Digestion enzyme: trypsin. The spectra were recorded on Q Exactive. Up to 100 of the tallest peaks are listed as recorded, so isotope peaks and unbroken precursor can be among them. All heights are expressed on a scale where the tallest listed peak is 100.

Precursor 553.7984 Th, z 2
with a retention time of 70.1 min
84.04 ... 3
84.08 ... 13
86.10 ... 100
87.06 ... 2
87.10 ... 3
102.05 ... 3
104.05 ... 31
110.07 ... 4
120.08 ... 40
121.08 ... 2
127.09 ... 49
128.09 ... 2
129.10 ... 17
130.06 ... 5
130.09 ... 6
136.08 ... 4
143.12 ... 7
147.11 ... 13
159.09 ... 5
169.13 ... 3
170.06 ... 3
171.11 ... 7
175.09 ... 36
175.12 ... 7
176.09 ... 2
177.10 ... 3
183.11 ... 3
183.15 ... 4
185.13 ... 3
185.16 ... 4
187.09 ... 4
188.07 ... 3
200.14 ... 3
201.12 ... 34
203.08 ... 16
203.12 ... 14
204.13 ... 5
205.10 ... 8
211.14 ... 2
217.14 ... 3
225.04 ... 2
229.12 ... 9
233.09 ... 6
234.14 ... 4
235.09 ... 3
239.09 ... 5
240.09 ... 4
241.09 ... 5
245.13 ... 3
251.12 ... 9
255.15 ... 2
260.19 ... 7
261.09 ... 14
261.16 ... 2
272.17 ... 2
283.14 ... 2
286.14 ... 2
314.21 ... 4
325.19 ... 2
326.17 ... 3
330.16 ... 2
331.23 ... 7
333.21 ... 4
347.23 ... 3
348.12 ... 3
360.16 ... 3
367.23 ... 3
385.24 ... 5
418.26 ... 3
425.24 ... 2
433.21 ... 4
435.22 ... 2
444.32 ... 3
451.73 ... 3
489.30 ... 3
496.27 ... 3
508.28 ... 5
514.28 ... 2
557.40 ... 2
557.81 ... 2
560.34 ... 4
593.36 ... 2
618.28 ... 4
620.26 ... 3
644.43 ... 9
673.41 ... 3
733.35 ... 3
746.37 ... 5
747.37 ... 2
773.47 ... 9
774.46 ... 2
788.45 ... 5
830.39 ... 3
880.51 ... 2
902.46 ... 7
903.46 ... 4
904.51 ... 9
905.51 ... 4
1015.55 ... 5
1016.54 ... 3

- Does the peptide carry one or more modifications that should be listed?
  No, nothing to report.

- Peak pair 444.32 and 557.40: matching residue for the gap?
  The gap comes to 113.08. The residue that fits is leucine or isoleucine (L/I), residue mass 113.08.

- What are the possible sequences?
  #1 AMMESLLAIK	0.99

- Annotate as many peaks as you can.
  147.11: y_1
260.19: y_2
331.23: y_3
444.32: y_4
557.40: y_5
644.43: y_6
773.47: y_7
904.51: y_8
203.08: b_2
129.10: y_1-H2O
130.09: y_1-NH3
314.21: y_3-NH3
175.09: a_2
330.16: int ESL
348.12: int MES
385.24: int SLLA
84.04: immonium E-H2O
84.08: immonium K-NH3
86.10: immonium L/I
102.05: immonium E
104.05: immonium M
87.10: immonium L/I iso1
176.09: a_2 iso1
Apparently also in the isolation window: FGLDIAAASLK/2 at m/z 553.32, with b_2 205.10, y_3 347.23, y_4 418.26, b_4 433.21, y_5 489.30, y_6 560.34, y_8 788.45